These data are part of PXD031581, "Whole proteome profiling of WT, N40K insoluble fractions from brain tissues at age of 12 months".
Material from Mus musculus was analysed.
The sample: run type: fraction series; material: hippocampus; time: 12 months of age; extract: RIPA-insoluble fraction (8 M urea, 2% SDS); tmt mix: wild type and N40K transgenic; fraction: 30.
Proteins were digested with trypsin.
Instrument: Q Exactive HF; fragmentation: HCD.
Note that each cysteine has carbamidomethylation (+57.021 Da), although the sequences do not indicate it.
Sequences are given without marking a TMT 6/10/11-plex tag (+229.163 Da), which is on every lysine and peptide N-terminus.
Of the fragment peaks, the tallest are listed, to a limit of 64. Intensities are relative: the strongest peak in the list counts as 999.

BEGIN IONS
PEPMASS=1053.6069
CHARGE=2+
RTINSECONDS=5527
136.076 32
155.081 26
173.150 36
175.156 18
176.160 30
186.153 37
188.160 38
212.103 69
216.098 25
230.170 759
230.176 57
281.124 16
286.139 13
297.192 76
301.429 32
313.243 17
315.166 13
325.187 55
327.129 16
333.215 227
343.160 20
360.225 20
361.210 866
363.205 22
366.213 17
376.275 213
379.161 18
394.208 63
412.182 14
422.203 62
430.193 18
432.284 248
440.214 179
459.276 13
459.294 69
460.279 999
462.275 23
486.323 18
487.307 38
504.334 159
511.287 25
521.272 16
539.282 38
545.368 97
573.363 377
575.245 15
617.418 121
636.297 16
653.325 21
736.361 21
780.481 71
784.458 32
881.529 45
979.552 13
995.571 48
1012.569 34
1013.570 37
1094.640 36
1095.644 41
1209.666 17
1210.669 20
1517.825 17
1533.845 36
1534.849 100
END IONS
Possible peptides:
1. MVIPGGIDVNTYLQK	99%
Mods: only the fixed ones
Formula: C90[13C]8H162N20[15N]2O26S
Calculated monoisotopic mass: 2105.1960 Da
Mass error: +1.5 ppm
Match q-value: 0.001
Protein match: Dihydropyrimidinase-related protein 1 (Crmp1, P97427)
Protein positions: 64-78
Protein's organism: Mus musculus
Explained peaks: Y immonium = 136.08 | internal PG = 155.08 | internal PGG = 212.10 | internal NT = 216.10 | intact tag = 230.17 | internal GID = 286.14 | internal VNT = 315.17 | internal IPGG = 325.19 | a1+ = 333.22 | internal GGID = 343.16 | b1+ = 361.21 | y1+ = 376.28 | internal NTY = 379.16 | internal DVNT = 430.19 | a2+ = 432.28 | internal PGGID = 440.21 | b2+ = 460.28 | y2-H2O+ = 486.32 | y2-NH3+ = 487.31 | y2+ = 504.33 | internal PGGIDV = 539.28 | a3+ = 545.37 | b3+ = 573.36 | y3+ = 617.42 | y4+ = 780.48 | b6+ = 784.46 | y5+ = 881.53 | y6+ = 995.57 | b8+ = 1012.57 | b8+ M+1 = 1013.57 | y7+ = 1094.64 | y7+ M+1 = 1095.64 | y8+ = 1209.67 | y8+ M+1 = 1210.67 | y12+ = 1533.85